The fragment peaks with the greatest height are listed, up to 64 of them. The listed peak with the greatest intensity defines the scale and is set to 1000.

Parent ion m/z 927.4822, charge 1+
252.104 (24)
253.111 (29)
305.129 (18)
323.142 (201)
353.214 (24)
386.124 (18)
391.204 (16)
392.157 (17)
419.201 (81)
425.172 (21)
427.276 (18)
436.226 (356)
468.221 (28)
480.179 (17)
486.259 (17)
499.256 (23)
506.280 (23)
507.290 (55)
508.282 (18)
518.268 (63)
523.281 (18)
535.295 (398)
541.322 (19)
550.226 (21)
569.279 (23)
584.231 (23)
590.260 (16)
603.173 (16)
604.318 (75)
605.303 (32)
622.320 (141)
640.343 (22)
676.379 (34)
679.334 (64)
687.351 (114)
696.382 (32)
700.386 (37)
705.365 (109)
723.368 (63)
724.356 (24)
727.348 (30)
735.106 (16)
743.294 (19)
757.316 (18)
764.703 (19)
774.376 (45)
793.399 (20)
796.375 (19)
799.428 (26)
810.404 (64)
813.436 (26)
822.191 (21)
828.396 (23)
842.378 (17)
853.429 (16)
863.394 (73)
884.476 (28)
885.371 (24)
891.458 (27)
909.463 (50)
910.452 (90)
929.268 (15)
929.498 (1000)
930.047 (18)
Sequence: NHAIVSTSV - high
Modified residues: none
Molecular formula: C39H66N12O14
Calculated mass: 926.4821 Da
Cleavages seen: 8 of 8
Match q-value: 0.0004
Observed mass: 926.475 Da
Stretches of unproven order: none
Annotation: b5 (535.295), b4 (436.226), b3 (323.142), b6 (622.320), b7-H2O (705.365), parent-NH3 (910.452), b4-NH3 (419.201), b6-H2O (604.318), b8 (810.404), b7 (723.368), b5-NH3 (518.268), a5 (507.290), parent-H2O (909.463), y7 (676.379), b6-NH3 (605.303), y8 (813.436), b2 (252.104)

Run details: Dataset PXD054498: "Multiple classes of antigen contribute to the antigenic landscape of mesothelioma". The sample was taken from Homo sapiens. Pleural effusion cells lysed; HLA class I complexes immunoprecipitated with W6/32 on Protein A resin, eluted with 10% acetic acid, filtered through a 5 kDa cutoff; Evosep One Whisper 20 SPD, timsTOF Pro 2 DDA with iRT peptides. Sample details: material: pleural effusion cells; clinical group: epithelioid malignant pleural mesothelioma; extract: HLA class I peptides (W6/32 immunoprecipitation). There was no protease digestion in this experiment. The mass spectrometer used for acquisition was Bruker Daltonics timsTOF series.